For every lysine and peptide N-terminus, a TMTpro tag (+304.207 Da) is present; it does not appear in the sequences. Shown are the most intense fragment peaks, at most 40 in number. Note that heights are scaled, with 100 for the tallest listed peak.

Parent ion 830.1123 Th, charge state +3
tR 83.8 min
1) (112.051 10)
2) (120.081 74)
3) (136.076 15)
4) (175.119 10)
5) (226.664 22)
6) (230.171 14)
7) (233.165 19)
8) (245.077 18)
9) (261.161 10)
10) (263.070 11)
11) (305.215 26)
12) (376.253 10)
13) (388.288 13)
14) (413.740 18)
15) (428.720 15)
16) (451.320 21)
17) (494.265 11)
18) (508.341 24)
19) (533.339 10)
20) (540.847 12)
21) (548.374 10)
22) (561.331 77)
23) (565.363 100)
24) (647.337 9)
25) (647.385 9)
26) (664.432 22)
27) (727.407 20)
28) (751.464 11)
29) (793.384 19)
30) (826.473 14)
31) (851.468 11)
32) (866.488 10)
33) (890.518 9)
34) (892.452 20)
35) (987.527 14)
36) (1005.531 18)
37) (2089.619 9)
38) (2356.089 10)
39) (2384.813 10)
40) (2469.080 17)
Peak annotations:
imm F: 120.081
int IF-CO: 233.165
int DE: 245.077
int IF: 261.161
whole tag: 305.215
b1: 376.253
y1: 451.320
y2: 508.341
a3: 533.339
b3: 561.331
y3: 565.363
y4: 664.432
y5: 751.464
b5: 793.384
y6: 866.488
b6: 892.452
b7-H2O: 987.527
b7: 1005.531
Top hit: ANAPC[Dioxidation]VIFIDELDSVGGK
Match confidence: fairly confident
Calculated monoisotopic mass: 2487.3176 Da; Precursor mass error: -1.0 ppm; Protein: ATP-dependent zinc metalloprotease YME1L1 (YME1L1, Q96TA2); Protein positions: 429-446; Species: Homo sapiens; Stretches of unproven order: N2-A3, P4-C5, F8-L12

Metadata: Source organism: Homo sapiens. LNCaP nuclear lysates treated with RNA ligands; SPROX, TPP or triple helix pulldown; iFASP digestion, TMT 16-plex labelling, offline C18 cleanup; LC-MS/MS on Orbitrap Exploris 480. The sample: strain: LNCaP; material: nuclear lysate. Digestion was done with trypsin. Spectra were recorded on Orbitrap Exploris 480 using HCD fragmentation.